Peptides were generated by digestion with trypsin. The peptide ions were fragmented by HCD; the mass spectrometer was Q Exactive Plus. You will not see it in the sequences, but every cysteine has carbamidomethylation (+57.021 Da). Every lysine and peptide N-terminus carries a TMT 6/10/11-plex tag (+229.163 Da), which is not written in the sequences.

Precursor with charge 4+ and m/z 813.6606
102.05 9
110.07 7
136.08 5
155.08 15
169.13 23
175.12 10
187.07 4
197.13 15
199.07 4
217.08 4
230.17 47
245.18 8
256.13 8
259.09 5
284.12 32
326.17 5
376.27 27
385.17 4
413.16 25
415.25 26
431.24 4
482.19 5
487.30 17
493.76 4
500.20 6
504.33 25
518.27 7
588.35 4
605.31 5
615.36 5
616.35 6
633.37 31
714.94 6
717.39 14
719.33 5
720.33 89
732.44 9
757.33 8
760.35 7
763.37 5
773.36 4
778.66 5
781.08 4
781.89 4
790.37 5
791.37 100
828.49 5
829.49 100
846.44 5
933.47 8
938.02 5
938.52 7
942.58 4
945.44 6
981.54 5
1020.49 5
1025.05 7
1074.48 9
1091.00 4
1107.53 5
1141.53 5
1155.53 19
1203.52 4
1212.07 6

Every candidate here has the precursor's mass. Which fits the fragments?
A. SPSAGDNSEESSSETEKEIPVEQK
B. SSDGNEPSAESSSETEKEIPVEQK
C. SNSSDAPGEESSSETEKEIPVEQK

Option C. Match counts for b and y ions: 17 for A, 16 for B and 22 for C.

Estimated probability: 99%
Interpreted peaks: 102.05 imm E, 155.08 PG internal, 169.13 PV-CO internal, 187.07 DA internal, 197.13 PV internal, 199.07 ES-H2O internal, 217.08 ES internal, 230.17 cleaved tag, 259.09 EE internal, 284.12 DAP internal, 326.17 PVE internal, 376.27 y_1, 413.16 PGEE internal, 415.25 y_5++, 431.24 b_2, 487.30 y_2-NH3, 500.20 PGEES internal, 504.33 y_2, 518.27 b_3, 588.35 TEK internal, 605.31 b_4, 615.36 y_3-H2O, 616.35 y_3-NH3, 633.37 y_3, 714.94 y_8++, 717.39 ETEK internal, 720.33 b_5, 732.44 y_4, 763.37 a_6, 773.36 b_6-H2O, 791.37 b_6, 829.49 y_5, 938.02 y_12++, 938.52 y_12++ isotope, 942.58 y_6, 945.44 b_8, 981.54 y_13++, 1025.05 y_14++, 1074.48 b_9, 1091.00 b_17++, 1155.53 b_18++, 1203.52 b_10, 1212.07 b_19++